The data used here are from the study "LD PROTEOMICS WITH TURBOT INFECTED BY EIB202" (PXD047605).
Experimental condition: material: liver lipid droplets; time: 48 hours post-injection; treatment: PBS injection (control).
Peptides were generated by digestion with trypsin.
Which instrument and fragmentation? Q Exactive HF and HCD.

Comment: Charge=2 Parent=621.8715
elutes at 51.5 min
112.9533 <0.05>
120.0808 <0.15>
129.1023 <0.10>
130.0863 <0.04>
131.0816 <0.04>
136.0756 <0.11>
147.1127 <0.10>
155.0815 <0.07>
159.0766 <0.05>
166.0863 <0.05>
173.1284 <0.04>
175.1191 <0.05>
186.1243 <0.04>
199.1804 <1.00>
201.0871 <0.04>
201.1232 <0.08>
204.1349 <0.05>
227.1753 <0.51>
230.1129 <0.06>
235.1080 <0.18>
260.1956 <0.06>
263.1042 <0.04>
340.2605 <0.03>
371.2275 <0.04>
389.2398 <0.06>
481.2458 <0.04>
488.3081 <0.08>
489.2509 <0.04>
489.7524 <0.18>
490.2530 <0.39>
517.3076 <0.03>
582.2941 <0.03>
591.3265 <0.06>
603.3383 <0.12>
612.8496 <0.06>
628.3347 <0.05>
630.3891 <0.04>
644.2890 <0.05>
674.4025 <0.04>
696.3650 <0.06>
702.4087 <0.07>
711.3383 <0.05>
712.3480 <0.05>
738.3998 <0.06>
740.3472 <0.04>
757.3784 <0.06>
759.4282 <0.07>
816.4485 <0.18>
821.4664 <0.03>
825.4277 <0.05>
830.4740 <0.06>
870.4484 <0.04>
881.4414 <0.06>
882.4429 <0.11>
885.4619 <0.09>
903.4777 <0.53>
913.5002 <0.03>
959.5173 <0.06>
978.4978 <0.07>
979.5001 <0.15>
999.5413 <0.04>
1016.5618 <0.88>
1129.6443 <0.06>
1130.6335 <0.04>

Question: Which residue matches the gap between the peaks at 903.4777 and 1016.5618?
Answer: The separation is 113.0841, consistent with leucine or isoleucine (L/I) at residue mass 113.0841.

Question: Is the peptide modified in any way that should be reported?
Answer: Modifications to report: none.

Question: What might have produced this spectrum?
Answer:
* LILSNVDVELK | 99%

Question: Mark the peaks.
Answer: y1-H2O 129.1023 | y1-NH3 130.0863 | y1 147.1127 | int(LS-CO) 173.1284 | a2 199.1804 | int(LS) 201.1232 | b2 227.1753 | y2 260.1956 | b3 340.2605 | y3-H2O 371.2275 | y3 389.2398 | y4 488.3081 | y5 603.3383 | y6 702.4087 | b7-NH3 738.3998 | y7 816.4485 | y8-H2O 885.4619 | y8 903.4777 | y9-NH3 999.5413 | y9 1016.5618 | y10 1129.6443